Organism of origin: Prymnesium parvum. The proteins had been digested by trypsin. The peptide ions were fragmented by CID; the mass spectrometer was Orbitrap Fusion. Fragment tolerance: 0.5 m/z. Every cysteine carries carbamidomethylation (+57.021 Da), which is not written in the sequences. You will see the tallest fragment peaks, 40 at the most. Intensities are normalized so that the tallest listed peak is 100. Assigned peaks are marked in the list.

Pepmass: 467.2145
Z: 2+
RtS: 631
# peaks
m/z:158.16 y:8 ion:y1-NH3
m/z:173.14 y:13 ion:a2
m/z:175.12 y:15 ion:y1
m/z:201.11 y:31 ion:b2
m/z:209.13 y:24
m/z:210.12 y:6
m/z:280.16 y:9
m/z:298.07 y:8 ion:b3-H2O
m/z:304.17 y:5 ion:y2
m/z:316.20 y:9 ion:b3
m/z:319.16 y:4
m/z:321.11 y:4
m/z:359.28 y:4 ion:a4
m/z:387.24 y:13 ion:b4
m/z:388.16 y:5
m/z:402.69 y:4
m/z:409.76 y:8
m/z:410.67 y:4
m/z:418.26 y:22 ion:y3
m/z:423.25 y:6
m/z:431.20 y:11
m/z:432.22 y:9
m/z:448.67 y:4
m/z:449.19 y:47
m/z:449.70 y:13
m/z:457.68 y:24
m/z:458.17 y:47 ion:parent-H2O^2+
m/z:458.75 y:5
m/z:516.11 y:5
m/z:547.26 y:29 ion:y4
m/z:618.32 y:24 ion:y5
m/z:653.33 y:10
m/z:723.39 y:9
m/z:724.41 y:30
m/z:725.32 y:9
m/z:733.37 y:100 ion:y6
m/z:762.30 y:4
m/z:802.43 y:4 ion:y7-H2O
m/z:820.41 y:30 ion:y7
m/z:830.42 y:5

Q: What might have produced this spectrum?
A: {"LSDAENER": "very high, 99%"}

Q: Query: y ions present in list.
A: y1, y2, y3, y4, y5, y6 and y7.

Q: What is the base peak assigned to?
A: What appears at m/z 733.37 is y6, namely the last 6 residues (DAENER), charge 1+.